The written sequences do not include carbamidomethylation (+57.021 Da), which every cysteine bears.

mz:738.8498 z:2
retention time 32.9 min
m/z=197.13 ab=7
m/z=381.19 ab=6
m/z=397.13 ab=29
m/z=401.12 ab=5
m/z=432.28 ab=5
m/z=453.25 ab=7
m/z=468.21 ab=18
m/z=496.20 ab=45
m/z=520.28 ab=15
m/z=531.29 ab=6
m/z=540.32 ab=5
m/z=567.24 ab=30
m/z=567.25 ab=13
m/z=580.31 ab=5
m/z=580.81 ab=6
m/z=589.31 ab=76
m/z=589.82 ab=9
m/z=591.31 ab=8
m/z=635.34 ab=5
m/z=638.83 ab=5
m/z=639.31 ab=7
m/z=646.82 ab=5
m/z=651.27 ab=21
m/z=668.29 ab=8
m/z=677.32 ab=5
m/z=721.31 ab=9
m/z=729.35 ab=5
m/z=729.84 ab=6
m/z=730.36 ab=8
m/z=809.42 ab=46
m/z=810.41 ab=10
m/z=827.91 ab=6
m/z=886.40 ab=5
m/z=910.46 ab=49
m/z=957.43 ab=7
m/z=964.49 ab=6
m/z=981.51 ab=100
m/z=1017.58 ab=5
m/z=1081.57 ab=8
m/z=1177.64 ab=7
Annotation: 197.13 int. PV | 397.13 b(4) | 468.21 a(5) | 496.20 b(5) | 520.28 y(4) | 567.24 b(6) | 580.31 y(11)-H2O++ | 580.81 y(11)-NH3++ | 589.31 y(11)++ | 591.31 y(5) | 646.82 y(12)++ | 668.29 b(7) | 721.31 b(8)-H2O | 729.84 precursor-H2O++ | 809.42 y(7) | 886.40 b(9) | 910.46 y(8) | 957.43 b(10) | 981.51 y(9) | 1177.64 y(11)
Candidate: SN(-17.03)DPVATAFAEMLK, probability 70%
Precursor neutral mass: 1475.685 Da

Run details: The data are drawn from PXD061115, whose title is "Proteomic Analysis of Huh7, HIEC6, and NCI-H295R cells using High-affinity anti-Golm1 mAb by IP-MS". The material is from Homo sapiens. The proteins had been digested by trypsin. Recorded on Bruker Daltonics timsTOF series.